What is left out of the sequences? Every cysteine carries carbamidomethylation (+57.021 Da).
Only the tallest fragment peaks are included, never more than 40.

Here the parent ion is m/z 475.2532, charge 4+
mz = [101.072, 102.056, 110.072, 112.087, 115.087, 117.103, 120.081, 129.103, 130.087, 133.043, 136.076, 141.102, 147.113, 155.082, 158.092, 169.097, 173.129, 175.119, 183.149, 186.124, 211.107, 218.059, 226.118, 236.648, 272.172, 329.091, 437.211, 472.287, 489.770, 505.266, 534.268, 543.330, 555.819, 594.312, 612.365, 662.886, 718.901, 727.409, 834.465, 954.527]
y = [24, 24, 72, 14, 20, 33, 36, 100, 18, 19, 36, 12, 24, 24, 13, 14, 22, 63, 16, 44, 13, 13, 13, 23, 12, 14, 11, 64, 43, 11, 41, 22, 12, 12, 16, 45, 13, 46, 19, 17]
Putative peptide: VQGCETLRPGEKAPLSR (99%)
Error: -0.2 ppm; Backbone bonds with an ion: 8 of 16; Source protein: Semaphorin-4A (SEMA4A, Q9H3S1); Protein positions: 716-732; Organism: Homo sapiens; Precursor neutral mass: 1896.984 Da; Residues whose order the peaks leave open: V1-C4, P9-K12, P14-S16
Fragment matches: 101.072: imm Q, 102.056: imm E, 112.087: imm R-NH3, 133.043: imm C(cam), 158.092: y(1)-NH3+, 175.119: y(1)+, 211.107: b(2)-NH3+, 236.648: y(4)++, 472.287: y(4)+, 543.330: y(5)+, 555.819: y(10)++, 612.365: y(11)++, 662.886: y(12)++, 718.901: y(13)-NH3++, 727.409: y(13)++, 954.527: y(9)+

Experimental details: Organism(s): Homo sapiens. Experimental condition: material: peripheral blood mononuclear cells; treatment: untreated control; extract: cytoplasmic proteins; method: LC-MS/MS, Q Exactive. The proteins had been digested by trypsin. Fragmentation type: HCD.